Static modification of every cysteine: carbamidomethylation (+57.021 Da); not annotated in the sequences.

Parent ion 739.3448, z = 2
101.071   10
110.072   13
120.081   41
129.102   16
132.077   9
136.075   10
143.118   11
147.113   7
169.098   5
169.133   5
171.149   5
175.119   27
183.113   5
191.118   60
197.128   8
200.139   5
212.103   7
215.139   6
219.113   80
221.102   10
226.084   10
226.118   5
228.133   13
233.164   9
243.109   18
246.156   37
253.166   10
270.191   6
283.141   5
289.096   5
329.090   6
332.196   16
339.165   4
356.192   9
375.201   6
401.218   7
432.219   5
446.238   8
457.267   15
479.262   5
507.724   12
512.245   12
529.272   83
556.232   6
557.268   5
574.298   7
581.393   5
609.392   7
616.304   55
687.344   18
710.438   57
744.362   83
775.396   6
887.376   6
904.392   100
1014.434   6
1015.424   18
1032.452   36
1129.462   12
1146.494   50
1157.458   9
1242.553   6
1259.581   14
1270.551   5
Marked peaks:
175.119	y1
246.156	y2
375.201	y3
432.219	y4
529.272	y5
616.304	y6
687.344	y7
744.362	y8
904.392	y9
1032.452	y10
1146.494	y11
1259.581	y12
219.113	b2
332.196	b3
446.238	b4
574.298	b5
512.245	y5-NH3
1014.434	y10-H2O
1015.424	y10-NH3
507.724	y10-H2O²⁺
1129.462	y11-NH3
1242.553	y12-NH3
557.268	b5-NH3
191.118	a2
200.139	internal-LN-CO
228.133	internal-LN
243.109	internal-NQ
289.096	internal-QC
356.192	internal-LNQ
101.071	imm Q
120.081	imm F
Best candidate: AFLNQCGASPGEAR (0.99)
Modified residues: only the fixed ones
Calculated monoisotopic mass: 1476.6780 Da
Mass error: -2.0 ppm
Backbone bonds with an ion: 12 of 13
From protein: N-acetylglutamate synthase, mitochondrial (NAGS, Q8N159)
Protein positions: 108-121
Organism: Homo sapiens
Neutral mass: 1476.675 Da

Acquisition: organism=Homo sapiens. Ions fragmented via HCD.